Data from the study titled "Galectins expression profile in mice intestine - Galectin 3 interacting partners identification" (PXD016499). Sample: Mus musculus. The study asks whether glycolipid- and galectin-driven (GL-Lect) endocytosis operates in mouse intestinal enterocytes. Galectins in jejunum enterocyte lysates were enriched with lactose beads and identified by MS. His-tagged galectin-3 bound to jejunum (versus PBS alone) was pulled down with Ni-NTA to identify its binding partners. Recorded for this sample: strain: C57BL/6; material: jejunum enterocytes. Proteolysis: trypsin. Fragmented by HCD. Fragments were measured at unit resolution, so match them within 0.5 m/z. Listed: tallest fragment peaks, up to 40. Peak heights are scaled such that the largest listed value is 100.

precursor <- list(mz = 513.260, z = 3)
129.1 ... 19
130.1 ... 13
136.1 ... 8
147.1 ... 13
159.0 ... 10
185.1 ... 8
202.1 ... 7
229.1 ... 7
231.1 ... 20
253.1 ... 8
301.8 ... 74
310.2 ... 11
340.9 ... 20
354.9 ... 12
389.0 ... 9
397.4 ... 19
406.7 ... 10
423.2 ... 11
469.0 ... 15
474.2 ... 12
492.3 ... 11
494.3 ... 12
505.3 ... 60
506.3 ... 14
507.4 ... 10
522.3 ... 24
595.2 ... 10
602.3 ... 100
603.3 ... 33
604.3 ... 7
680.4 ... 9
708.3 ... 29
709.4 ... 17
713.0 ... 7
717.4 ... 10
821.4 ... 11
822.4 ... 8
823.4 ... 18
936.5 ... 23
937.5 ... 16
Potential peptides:
#1 LGDHVWLDPPSSSK (prob. 99%)
Mods: none
Formula: C69H104N18O22
Bond coverage: 8 of 13
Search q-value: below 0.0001
Residues the ladder does not order: G2-H4, P10-S13
Annotated peaks: 147.1 -> y1, 505.3 -> y5, 253.1 -> y5++, 602.3 -> y6, 301.8 -> y6++, 717.4 -> y7, 713.0 -> y13++, 423.2 -> b4, 522.3 -> b5, 708.3 -> b6, 354.9 -> b6++, 821.4 -> b7, 936.5 -> b8, 469.0 -> b8++, 129.1 -> y1-H2O, 159.0 -> imm W, 506.3 -> y5 isotope, 603.3 -> y6 isotope, 709.4 -> b6 isotope, 937.5 -> b8 isotope